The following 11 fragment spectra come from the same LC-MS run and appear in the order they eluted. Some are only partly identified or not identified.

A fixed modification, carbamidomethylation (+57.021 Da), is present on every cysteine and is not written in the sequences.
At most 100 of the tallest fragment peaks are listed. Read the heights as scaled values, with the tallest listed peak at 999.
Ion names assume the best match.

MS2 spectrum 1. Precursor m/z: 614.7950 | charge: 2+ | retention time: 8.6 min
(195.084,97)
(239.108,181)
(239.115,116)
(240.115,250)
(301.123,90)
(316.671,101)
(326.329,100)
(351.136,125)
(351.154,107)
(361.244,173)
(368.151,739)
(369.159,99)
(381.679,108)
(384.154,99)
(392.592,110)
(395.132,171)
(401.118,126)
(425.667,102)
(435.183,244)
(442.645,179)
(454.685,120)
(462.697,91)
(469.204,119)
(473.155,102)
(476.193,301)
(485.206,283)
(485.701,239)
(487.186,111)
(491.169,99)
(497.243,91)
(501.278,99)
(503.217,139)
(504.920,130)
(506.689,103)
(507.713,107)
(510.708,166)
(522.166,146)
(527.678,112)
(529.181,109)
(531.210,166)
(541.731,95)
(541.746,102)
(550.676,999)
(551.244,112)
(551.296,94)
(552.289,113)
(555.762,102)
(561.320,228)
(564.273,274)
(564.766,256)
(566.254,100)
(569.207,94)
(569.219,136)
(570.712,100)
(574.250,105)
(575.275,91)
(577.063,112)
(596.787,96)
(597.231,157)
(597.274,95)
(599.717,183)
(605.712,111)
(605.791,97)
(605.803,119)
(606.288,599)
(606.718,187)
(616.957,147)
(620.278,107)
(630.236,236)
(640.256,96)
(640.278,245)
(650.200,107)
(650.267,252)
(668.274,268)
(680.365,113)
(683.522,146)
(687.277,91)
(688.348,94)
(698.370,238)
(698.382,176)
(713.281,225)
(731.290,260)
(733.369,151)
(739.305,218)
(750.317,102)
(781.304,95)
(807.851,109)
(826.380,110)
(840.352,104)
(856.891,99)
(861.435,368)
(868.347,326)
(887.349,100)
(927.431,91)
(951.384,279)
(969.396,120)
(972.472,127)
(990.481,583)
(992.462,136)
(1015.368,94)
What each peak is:
- b2, 239.115
- y3, 361.244
- b3, 368.151
- b7-H2O²⁺, 425.667
- b8-H2O²⁺, 476.193
- b8²⁺, 485.206
- a4, 503.217
- b4, 531.210
- b9²⁺, 541.746
- y9-NH3²⁺, 555.762
- y5, 561.320
- y9²⁺, 564.273
- prec-H2O²⁺, 605.791
- prec-NH3²⁺, 606.288
- a5, 640.278
- b5-H2O, 650.267
- b5, 668.274
- y6-H2O, 680.365
- y6, 698.382
- b6, 739.305
- a7, 840.352
- y7, 861.435
- b7, 868.347
- b8-H2O, 951.384
- b8, 969.396
- y8-H2O, 972.472
- y8, 990.481
Leading candidate: THEYHAETIK (high, 99%)
Modified residues: none; Backbone bonds with an ion: 9 of 9; Observed mass: 1227.575 Da; Residues whose order the peaks leave open: none

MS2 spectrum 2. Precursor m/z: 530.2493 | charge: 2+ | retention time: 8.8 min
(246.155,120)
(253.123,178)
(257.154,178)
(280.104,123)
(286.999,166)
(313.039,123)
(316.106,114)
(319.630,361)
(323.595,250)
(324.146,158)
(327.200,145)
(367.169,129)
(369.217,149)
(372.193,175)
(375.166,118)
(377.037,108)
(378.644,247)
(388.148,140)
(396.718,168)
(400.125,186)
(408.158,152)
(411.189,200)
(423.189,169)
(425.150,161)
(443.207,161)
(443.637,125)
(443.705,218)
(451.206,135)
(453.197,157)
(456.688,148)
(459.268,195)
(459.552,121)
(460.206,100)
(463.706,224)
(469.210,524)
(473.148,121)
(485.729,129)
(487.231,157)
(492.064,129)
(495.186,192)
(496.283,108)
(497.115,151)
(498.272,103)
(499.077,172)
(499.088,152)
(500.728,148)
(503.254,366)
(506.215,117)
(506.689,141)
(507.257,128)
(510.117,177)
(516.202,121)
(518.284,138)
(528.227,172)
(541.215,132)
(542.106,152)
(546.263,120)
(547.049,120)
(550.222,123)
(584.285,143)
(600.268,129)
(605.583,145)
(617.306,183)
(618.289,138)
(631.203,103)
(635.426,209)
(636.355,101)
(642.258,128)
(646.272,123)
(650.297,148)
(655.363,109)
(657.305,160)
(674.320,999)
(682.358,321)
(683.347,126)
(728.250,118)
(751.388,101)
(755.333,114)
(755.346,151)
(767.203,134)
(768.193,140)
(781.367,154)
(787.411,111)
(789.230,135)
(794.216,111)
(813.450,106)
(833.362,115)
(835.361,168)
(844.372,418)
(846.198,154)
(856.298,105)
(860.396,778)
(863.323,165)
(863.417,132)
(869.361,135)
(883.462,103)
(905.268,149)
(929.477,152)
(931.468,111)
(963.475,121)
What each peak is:
- y3, 375.166
- b4, 443.207
- y4, 503.254
- y5-NH3, 600.268
- y5, 617.306
- y6-NH3, 657.305
- y6, 674.320
- y7, 860.396
Leading candidate: AQWGNKPVC (low, 55%)
Observed mass: 1058.484 Da

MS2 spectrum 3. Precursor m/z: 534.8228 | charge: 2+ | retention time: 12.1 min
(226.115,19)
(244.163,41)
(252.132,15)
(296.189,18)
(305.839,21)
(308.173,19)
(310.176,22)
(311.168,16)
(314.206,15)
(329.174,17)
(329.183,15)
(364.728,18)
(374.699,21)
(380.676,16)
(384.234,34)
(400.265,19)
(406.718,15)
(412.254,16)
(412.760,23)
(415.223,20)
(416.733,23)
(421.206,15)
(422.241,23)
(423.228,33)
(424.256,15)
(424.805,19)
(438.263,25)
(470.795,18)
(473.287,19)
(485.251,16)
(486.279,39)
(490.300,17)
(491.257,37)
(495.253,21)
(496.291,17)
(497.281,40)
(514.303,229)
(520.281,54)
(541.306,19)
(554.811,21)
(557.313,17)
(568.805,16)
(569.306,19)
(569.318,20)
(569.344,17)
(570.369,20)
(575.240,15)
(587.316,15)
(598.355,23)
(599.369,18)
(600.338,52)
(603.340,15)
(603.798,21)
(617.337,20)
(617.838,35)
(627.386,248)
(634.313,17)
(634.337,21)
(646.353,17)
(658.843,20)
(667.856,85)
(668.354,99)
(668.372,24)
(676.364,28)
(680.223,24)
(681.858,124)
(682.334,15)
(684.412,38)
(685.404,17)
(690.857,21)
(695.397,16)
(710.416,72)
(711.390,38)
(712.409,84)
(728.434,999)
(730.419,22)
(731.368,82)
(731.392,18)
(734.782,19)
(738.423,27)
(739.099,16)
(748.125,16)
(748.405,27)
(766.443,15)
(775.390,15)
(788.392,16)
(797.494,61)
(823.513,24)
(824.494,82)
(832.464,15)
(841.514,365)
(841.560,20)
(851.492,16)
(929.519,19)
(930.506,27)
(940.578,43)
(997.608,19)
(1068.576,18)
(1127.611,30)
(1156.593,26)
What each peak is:
- y2, 244.163
- internal-VIT, 314.206
- y6²⁺, 364.728
- internal-LNR, 384.234
- y3, 400.265
- y7-H2O²⁺, 412.254
- b5-H2O, 424.256
- y8²⁺, 470.795
- y9-H2O²⁺, 490.300
- y4-H2O, 496.291
- y4-NH3, 497.281
- y4, 514.303
- y5, 627.386
- y6-H2O, 710.416
- y6, 728.434
- y7-H2O, 823.513
- y7-NH3, 824.494
- y7, 841.514
- y8, 940.578
- y9, 997.608
Leading candidate: AGVITLNRPK (high, 99%)
Modified residues: none; Backbone bonds with an ion: 8 of 9; Observed mass: 1067.631 Da; Residues whose order the peaks leave open: P9-K10

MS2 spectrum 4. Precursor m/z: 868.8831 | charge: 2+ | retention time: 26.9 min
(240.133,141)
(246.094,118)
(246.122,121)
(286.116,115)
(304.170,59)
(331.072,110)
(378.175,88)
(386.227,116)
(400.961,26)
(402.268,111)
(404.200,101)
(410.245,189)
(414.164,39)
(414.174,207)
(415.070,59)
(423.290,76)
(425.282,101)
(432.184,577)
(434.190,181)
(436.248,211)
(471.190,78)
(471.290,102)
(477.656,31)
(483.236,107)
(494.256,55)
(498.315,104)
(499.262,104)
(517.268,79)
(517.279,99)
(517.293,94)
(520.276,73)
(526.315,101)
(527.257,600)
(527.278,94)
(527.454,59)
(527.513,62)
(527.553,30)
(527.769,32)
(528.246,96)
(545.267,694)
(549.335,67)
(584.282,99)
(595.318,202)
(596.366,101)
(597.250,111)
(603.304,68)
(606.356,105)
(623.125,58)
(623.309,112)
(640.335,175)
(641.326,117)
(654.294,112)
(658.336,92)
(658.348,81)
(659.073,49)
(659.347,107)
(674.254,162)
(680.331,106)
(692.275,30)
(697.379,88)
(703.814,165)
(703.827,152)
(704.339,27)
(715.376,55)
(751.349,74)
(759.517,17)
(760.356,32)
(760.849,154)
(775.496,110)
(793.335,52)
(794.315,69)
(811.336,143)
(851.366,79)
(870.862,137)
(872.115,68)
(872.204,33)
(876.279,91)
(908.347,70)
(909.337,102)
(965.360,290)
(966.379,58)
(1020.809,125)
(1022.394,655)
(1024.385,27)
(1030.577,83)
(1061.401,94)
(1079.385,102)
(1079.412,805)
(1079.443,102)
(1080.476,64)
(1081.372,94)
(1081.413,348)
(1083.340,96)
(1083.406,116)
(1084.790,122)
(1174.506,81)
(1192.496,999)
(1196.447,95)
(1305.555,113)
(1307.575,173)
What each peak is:
- y3, 378.175
- b4-H2O, 414.174
- b4, 432.184
- b5-H2O, 527.257
- b5, 545.267
- b6-H2O, 640.335
- b6, 658.348
- y6-H2O, 692.275
- y14²⁺, 703.827
- b7, 715.376
- y15-H2O²⁺, 751.349
- y15²⁺, 760.356
- y7-H2O, 793.335
- y7-NH3, 794.315
- y7, 811.336
- y8, 908.347
- y9, 965.360
- y10, 1022.394
- y11-H2O, 1061.401
- y11, 1079.412
- y12-H2O, 1174.506
- y12, 1192.496
- y13, 1305.555
Leading candidate: GCITIIGGGD(-18.01)TATCCAK (medium, 70%); GCITIIGGGDTAT(-18.01)CCAK (very low, 10%); GCITIIGGGDT(-18.01)ATCCAK (very low, 5%)
Observed mass: 1735.752 Da

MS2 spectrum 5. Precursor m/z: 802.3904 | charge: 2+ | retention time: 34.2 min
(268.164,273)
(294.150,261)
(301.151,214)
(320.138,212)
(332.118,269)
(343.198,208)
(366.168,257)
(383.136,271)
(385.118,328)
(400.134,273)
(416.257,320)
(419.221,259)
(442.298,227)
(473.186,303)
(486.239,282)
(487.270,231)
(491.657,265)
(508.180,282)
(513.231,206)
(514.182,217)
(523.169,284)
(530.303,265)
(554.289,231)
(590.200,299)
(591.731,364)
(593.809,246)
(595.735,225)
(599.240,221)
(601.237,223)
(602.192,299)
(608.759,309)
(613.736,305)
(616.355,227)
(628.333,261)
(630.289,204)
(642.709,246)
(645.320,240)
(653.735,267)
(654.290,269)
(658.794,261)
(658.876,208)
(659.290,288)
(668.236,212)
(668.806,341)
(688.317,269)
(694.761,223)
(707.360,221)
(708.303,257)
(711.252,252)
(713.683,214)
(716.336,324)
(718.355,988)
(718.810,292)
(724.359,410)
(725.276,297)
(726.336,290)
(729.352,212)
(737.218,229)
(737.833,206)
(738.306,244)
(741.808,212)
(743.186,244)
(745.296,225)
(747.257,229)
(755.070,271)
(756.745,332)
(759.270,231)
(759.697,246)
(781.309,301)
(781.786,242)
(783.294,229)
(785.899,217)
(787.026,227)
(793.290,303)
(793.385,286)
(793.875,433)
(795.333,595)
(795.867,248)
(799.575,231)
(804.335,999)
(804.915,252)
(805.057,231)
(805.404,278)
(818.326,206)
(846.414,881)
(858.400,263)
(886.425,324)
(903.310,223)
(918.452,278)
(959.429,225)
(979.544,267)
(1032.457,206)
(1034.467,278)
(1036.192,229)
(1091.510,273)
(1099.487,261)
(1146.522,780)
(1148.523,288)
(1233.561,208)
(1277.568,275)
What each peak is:
- y4, 416.257
- y5, 530.303
- b7-H2O, 554.289
- y13-NH3²⁺, 608.759
- y14-H2O²⁺, 658.794
- y14-NH3²⁺, 659.290
- y7, 718.355
- y15²⁺, 724.359
- prec-H2O²⁺, 793.385
- prec-NH3²⁺, 793.875
- y8, 846.414
- b10, 886.425
- y12, 1146.522
- y13, 1233.561
Leading candidate: GVLTSGGDAQGMNAAVR (medium, 75%)
Observed mass: 1602.766 Da

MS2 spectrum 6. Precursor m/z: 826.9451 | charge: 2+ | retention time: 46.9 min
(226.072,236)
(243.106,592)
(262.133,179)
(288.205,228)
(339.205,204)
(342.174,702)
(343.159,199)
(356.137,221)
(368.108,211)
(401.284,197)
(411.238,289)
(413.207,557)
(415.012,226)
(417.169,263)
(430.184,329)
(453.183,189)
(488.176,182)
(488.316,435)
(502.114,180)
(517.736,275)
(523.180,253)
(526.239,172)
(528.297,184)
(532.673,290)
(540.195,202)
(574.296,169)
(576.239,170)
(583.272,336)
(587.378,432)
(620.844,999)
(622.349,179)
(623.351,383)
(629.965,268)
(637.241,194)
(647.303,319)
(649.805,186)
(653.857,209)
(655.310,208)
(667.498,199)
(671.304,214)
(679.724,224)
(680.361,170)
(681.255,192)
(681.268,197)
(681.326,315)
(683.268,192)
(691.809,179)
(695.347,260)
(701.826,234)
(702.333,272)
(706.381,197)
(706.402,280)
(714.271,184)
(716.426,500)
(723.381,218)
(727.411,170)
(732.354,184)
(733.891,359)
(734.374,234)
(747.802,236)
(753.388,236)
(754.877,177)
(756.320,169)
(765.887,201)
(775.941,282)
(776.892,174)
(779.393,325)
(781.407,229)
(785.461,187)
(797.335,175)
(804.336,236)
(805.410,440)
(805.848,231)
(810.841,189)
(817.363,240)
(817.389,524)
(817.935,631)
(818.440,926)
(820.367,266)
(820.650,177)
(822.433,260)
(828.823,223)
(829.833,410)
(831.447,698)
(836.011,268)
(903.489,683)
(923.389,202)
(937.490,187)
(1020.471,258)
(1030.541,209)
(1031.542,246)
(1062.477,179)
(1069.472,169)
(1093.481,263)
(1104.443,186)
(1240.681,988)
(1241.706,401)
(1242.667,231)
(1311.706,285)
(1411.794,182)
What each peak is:
- b2, 243.106
- y2, 288.205
- b3, 342.174
- y3, 401.284
- b4, 413.207
- y4, 488.316
- y5, 587.378
- y11²⁺, 620.844
- b6, 623.351
- y6, 716.426
- b7-NH3, 734.374
- b8-NH3, 805.410
- prec-H2O²⁺, 817.935
- prec-NH3²⁺, 818.440
- b8, 822.433
- y7, 831.447
- y9, 1030.541
- y9 M+1, 1031.542
- y11, 1240.681
- y12, 1311.706
Leading candidate: QNVAPLQAN(+0.98)EVSILR (high, 98%)
Modified residues: deamidation on N9; Backbone bonds with an ion: 10 of 14; Observed mass: 1651.876 Da; Residues whose order the peaks leave open: Q1-N2, P5-L6, Q7-A8, L14-R15

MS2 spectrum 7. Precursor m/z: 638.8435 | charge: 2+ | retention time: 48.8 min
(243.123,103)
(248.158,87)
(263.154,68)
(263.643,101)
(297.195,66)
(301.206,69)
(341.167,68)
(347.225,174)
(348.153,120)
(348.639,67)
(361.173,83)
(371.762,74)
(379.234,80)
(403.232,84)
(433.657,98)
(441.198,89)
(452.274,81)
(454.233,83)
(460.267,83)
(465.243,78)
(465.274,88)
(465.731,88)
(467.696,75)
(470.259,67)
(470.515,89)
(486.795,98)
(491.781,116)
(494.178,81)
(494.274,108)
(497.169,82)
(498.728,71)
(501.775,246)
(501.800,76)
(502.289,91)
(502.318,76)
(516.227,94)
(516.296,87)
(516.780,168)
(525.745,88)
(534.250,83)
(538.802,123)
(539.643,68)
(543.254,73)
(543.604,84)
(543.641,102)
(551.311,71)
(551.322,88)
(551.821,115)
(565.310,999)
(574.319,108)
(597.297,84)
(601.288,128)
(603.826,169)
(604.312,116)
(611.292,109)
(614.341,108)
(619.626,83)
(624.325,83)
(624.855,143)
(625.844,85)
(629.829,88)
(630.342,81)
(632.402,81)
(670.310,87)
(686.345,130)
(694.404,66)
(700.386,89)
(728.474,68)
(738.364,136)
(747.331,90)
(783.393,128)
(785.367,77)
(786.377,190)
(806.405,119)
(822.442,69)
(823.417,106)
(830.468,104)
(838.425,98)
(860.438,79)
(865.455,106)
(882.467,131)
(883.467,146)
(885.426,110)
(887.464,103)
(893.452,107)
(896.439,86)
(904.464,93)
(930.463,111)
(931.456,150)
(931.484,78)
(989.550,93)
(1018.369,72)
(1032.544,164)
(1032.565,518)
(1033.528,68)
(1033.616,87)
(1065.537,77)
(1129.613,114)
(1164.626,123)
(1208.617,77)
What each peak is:
- y2, 248.158
- y3, 347.225
- internal-AEF, 348.153
- b8²⁺, 465.731
- y9²⁺, 516.780
- y10²⁺, 565.310
- y8, 904.464
- b8, 930.463
- y9, 1032.565
- y10, 1129.613
Leading candidate: FPKAEFVE(-18.01)VTK (low, 45%); FPKAE(-18.01)FVEVTK (low, 40%)
Observed mass: 1275.672 Da

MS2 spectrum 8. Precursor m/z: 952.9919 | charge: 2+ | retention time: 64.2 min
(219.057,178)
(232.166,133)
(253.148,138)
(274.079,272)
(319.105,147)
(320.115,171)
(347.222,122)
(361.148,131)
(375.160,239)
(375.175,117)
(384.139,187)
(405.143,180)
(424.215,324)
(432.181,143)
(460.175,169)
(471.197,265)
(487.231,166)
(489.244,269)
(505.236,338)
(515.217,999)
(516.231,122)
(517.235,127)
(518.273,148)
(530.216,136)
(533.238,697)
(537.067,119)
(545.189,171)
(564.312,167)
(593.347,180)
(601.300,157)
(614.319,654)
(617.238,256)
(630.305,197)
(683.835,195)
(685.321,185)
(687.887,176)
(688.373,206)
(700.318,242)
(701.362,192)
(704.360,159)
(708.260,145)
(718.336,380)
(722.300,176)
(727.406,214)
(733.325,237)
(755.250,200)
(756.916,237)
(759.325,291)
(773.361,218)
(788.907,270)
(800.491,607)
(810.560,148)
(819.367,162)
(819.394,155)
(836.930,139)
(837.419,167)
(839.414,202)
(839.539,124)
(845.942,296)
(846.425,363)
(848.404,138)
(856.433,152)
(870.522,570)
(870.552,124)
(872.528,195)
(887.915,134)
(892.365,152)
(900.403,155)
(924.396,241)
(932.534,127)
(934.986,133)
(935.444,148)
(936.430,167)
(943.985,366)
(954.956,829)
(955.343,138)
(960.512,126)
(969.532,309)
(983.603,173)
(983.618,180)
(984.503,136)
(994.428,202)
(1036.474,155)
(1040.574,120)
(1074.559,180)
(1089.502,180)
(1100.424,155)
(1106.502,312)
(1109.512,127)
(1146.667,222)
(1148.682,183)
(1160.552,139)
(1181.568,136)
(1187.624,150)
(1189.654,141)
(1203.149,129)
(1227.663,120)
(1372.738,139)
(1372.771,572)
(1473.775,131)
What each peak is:
- y3, 347.222
- b3, 375.175
- b4, 432.181
- b5-H2O, 515.217
- b5, 533.238
- y14-H2O²⁺, 756.916
- b7, 759.325
- y15-H2O²⁺, 836.930
- y15-NH3²⁺, 837.419
- y15²⁺, 845.942
- y8, 870.522
- prec-H2O²⁺, 943.985
- y9, 983.618
- b10, 1106.502
- y10, 1146.667
- y12, 1372.771
Leading candidate: TLCGTPEYLAPEIILSK (high, 99%)
Modified residues: only the fixed ones; Backbone bonds with an ion: 9 of 16; Observed mass: 1903.969 Da; Residues whose order the peaks leave open: T1-L2, P6-E7, P11-I14, L15-K17

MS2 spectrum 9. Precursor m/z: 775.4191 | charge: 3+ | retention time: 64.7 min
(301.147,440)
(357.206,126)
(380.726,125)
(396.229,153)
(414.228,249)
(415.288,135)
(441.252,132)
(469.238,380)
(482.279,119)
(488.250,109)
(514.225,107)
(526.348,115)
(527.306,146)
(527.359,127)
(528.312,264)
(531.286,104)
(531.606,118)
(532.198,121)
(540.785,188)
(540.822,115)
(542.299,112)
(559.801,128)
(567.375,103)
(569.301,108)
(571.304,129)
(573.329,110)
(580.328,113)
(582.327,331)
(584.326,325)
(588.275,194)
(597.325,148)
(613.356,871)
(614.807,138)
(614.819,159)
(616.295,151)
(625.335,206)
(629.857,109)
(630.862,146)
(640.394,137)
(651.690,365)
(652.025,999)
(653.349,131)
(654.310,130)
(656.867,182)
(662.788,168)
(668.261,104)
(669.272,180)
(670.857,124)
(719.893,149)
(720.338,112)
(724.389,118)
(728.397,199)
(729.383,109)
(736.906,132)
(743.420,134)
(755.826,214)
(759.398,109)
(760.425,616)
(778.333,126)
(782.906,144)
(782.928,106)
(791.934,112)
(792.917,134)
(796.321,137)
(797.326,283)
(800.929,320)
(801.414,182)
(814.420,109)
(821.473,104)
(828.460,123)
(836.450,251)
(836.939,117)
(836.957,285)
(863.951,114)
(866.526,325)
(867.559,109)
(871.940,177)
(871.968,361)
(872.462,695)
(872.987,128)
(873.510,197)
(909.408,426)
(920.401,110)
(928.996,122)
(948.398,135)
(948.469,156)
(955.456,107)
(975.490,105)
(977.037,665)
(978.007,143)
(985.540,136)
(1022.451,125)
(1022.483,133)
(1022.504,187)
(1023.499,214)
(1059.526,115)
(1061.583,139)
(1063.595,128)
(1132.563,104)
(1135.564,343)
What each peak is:
- y3-NH3, 357.206
- y7²⁺, 380.726
- b4, 469.238
- b5, 582.327
- y6, 613.356
- y11²⁺, 629.857
- y18³⁺, 651.690
- b12-H2O²⁺, 653.349
- b7, 724.389
- y13-NH3²⁺, 728.397
- y13²⁺, 736.906
- y7-NH3, 743.420
- y7, 760.425
- b14²⁺, 782.928
- y14-H2O²⁺, 791.934
- y14²⁺, 800.929
- y15²⁺, 836.450
- y15²⁺ M+1, 836.957
- y16²⁺, 871.968
- y8, 873.510
- y18²⁺, 977.037
Leading candidate: (-18.01)-ELFPIAAQVDKEQLFPAAQVK (medium, 75%)
Observed mass: 2323.235 Da

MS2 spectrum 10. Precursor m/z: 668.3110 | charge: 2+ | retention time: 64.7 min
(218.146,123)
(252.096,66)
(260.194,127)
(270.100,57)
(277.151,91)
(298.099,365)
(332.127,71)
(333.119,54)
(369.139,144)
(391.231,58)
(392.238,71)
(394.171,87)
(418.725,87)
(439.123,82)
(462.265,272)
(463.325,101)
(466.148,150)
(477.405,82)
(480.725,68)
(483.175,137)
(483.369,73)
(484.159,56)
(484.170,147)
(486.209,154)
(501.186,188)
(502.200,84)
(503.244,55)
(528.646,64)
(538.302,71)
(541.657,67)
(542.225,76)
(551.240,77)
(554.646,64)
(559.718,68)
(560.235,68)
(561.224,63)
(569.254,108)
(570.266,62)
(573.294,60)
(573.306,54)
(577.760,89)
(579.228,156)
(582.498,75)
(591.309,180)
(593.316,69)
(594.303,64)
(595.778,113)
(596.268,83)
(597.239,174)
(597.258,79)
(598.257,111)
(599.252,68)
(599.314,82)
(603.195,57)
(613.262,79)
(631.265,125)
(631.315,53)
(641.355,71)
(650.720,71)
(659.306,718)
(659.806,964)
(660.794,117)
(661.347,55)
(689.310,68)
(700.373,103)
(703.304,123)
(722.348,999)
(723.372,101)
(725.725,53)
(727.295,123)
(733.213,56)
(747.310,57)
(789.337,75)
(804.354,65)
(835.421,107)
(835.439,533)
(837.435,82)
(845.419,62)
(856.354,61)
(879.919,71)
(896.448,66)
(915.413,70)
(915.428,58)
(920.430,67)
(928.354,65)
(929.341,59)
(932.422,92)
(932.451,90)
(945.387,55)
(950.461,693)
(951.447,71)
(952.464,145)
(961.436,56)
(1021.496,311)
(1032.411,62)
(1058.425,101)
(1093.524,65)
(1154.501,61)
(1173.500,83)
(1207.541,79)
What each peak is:
- y2, 260.194
- b3-NH3, 298.099
- b4-NH3, 369.139
- y3, 391.231
- y4, 462.265
- b5-H2O, 483.175
- b5-NH3, 484.170
- b5, 501.186
- y5-H2O, 573.306
- y5, 591.309
- y11-NH3²⁺, 595.778
- b6-H2O, 596.268
- b6-NH3, 597.239
- prec-H2O²⁺, 659.306
- prec-NH3²⁺, 659.806
- y6, 722.348
- b7-H2O, 727.295
- y7, 835.439
- b8-H2O, 856.354
- b9-NH3, 928.354
- y8-H2O, 932.451
- b9, 945.387
- y8, 950.461
- y9, 1021.496
- b10-H2O, 1058.425
- y11, 1207.541
Leading candidate: QN(+0.98)AADIMEAMLK (high, 98%)
Modified residues: deamidation on N2; Backbone bonds with an ion: 9 of 11; Observed mass: 1334.607 Da; Residues whose order the peaks leave open: N2-A3, L11-K12

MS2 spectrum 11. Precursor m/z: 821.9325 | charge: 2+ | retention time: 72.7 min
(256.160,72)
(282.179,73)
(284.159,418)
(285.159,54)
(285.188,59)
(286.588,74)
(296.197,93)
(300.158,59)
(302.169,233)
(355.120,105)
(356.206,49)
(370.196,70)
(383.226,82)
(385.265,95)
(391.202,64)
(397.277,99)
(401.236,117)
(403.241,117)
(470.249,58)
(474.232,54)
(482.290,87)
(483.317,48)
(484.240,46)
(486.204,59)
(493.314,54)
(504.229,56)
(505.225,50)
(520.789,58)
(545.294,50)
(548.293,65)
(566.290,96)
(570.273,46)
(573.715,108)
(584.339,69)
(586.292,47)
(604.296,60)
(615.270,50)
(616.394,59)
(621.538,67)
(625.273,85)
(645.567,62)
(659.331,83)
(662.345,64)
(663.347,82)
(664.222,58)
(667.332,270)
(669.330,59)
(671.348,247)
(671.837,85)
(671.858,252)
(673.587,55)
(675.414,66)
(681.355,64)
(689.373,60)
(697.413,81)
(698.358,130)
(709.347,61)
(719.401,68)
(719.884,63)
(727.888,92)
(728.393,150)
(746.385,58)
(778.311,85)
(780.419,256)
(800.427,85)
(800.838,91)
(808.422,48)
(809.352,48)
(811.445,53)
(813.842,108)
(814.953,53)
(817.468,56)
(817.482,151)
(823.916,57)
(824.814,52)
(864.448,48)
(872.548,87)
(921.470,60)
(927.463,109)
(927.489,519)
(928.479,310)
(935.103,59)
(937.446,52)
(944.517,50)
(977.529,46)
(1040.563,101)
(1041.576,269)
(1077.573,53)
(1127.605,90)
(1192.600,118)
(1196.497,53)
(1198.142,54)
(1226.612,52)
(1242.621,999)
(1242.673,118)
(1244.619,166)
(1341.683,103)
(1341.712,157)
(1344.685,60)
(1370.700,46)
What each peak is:
- b3-H2O, 284.159
- b3, 302.169
- b4-H2O, 383.226
- b4, 401.236
- y8²⁺, 520.789
- y4, 566.290
- y11-H2O²⁺, 662.345
- y5, 667.332
- y11²⁺, 671.348
- b7-H2O, 698.358
- y12²⁺, 727.888
- y12²⁺ M+1, 728.393
- y6, 780.419
- y7, 927.489
- y8, 1040.563
- b10, 1077.573
- y9, 1127.605
- b11, 1192.600
- y10, 1242.621
- y11, 1341.712
Leading candidate: STLVN(+0.98)SLFLTDLYR (high, 99%)
Modified residues: deamidation on N5; Backbone bonds with an ion: 10 of 13; Observed mass: 1641.850 Da; Residues whose order the peaks leave open: S1-T2, L12-R14

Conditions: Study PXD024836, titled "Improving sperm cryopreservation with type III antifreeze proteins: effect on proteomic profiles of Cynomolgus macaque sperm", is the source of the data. The digesting enzyme was trypsin. Tandem mass spectra were obtained on timsTOF Pro.